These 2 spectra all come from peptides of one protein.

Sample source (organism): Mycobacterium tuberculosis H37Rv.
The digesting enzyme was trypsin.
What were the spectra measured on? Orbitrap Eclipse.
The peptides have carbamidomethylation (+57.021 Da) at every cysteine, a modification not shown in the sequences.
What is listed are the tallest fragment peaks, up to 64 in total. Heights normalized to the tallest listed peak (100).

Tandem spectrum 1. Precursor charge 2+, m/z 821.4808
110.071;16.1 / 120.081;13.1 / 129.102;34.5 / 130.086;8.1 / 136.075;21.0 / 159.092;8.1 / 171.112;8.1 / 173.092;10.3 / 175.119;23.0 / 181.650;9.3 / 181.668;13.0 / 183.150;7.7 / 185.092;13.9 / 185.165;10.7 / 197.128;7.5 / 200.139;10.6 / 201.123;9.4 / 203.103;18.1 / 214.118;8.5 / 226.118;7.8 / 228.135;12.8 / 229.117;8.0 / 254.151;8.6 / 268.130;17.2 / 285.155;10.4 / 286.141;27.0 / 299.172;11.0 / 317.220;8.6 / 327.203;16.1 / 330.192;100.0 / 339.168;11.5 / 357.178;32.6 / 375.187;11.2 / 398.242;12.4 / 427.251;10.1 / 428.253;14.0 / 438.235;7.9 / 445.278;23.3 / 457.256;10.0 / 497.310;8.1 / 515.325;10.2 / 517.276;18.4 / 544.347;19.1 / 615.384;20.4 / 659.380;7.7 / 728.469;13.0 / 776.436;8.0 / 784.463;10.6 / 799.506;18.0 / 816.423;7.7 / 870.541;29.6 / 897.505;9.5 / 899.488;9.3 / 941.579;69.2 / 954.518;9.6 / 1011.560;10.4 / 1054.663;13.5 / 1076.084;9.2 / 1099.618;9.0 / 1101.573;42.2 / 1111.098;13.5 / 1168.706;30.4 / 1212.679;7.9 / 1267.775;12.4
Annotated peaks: 317.220 (y3); 445.278 (y4); 544.347 (y5); 615.384 (y6); 728.469 (y7); 799.506 (y8); 870.541 (y9); 941.579 (y10); 1054.663 (y11); 1168.706 (y12); 1267.775 (y13); 203.103 (b2); 375.187 (b4); 129.102 (y1-H2O); 130.086 (y1-NH3); 428.253 (y4-NH3); 185.092 (b2-H2O); 286.141 (b3-H2O); 357.178 (b4-H2O); 214.118 (AAA internal); 285.155 (AVN internal); 299.172 (NIA internal); 327.203 (VNI internal); 398.242 (AVNI internal)
Putative IDs:
1. TTTAVNIAAALAVQGLK (0.99)

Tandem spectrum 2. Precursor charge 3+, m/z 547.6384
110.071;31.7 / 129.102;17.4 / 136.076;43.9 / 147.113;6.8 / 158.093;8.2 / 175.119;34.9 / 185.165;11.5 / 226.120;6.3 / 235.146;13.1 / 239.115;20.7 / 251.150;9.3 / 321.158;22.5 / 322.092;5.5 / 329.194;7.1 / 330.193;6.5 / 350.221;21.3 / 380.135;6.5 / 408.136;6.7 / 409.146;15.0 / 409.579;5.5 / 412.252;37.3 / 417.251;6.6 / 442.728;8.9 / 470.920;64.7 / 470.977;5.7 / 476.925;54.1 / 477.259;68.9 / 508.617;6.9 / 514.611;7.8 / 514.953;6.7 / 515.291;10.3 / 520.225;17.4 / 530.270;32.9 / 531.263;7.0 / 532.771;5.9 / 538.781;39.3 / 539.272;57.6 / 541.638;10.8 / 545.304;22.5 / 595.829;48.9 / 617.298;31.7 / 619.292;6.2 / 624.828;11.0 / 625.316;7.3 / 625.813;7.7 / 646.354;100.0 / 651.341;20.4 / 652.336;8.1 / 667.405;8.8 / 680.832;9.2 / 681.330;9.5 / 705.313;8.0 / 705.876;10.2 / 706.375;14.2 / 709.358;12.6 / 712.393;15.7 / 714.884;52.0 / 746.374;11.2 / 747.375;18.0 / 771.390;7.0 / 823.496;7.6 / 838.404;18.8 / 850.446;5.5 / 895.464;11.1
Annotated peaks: 175.119 (y1); 329.194 (y3); 823.496 (y7); 412.252 (y7²⁺); 545.304 (y9²⁺); 595.829 (y10²⁺); 646.354 (y11²⁺); 714.884 (y12²⁺); 476.925 (y12³⁺); 350.221 (b3); 158.093 (y1-NH3); 705.876 (y12-H2O²⁺); 706.375 (y12-NH3²⁺); 185.165 (a2); 541.638 (p-H2O³⁺); 110.071 (imm(H)); 477.259 (y12³⁺ isotope)
Putative IDs:
1. VLHTTHEPLQRPGR (0.99)

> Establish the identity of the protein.
Probable chromosome partitioning protein ParA (parA, Q1LVD4).

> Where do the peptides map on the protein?
VLHTTHEPLQRPGR (70-83), TTTAVNIAAALAVQGLK (99-115).

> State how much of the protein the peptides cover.
31 of 347 residues covered (9%).